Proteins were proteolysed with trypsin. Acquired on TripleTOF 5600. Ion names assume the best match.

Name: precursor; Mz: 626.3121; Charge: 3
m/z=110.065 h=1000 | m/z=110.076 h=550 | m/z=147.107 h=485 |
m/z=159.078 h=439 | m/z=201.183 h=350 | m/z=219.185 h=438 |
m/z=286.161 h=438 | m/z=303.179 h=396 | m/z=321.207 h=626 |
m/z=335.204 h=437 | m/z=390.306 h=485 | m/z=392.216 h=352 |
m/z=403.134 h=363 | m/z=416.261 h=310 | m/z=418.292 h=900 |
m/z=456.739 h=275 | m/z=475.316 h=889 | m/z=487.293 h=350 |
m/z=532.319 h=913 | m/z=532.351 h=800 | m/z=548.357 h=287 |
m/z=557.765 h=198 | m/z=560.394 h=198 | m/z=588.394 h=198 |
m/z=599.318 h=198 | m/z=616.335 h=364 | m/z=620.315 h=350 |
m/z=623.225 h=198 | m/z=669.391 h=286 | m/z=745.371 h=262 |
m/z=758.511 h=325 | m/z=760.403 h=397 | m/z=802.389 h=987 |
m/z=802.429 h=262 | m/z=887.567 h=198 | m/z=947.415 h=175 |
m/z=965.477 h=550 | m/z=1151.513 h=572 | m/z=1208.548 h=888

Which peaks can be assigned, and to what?
303.179 y2+ +QR, 416.261 y3+ +L, 487.293 y4+ +A, 616.335 y5+ +E, 745.371 y6+ +E, 802.389 y7+ +G, 965.477 y8+ +Y, 1151.513 y10+ +GE, 1208.548 y11+ +G, 418.292 b1+ +[iTRAQ8plex]-I, 475.316 b2+ +G, 669.391 b4+ +GH, 335.204 b4++, 392.216 b6++ +GG, 456.739 b7++ +E, 599.318 y5-NH3+, 390.306 a1+, 620.315 precursor-H2O+++

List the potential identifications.
[iTRAQ8plex]-IGGHGGEYGEEALQR (confidence 0.99)

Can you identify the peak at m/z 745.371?
The identity of the m/z 745.371 peak is y6+: the last 6 residues (EEALQR), charge 1+.